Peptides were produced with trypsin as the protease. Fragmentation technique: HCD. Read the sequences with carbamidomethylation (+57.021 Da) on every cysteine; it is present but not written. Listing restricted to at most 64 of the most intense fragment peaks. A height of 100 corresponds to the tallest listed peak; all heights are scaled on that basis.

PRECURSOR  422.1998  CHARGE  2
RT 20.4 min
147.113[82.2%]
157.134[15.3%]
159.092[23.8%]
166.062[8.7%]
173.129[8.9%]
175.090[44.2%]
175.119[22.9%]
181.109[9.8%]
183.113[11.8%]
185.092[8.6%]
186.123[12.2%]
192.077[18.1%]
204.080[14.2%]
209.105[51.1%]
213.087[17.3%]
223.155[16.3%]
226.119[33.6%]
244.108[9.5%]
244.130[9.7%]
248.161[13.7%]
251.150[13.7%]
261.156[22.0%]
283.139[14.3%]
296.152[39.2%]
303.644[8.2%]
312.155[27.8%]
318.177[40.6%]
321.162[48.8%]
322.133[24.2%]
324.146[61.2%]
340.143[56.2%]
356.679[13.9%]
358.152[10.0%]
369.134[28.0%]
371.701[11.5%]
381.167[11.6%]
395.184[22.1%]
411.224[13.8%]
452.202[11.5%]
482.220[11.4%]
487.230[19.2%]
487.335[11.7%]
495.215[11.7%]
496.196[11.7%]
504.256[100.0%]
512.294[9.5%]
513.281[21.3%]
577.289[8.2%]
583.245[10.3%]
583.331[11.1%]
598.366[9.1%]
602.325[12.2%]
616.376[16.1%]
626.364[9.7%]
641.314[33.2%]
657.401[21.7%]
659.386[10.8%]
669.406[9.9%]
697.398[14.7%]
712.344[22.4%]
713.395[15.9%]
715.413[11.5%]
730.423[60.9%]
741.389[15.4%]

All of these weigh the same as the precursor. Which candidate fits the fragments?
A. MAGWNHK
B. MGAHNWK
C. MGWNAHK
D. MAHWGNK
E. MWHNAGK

Answer: D

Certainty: confident
Annotated peaks: y1 (147.113) | imm W (159.092) | a2 (175.090) | y2-17 (244.130) | y2 (261.156) | y3 (318.177) | y5^2 (321.162) | b3-18 (322.133) | b3 (340.143) | y6^2 (356.679) | internal-WGN (358.152) | internal-HWG (381.167) | internal-AHW (395.184) | internal-AHWG (452.202) | y4-17 (487.230) | y4 (504.256) | b5 (583.245) | y5 (641.314)
Likely co-fragmented peptide: LNERLAK, 2+, precursor 422.26. Ions: y4 (487.335) | b4 (513.281) | y5 (616.376) | b5 (626.364) | b6 (697.398) | y6 (730.423)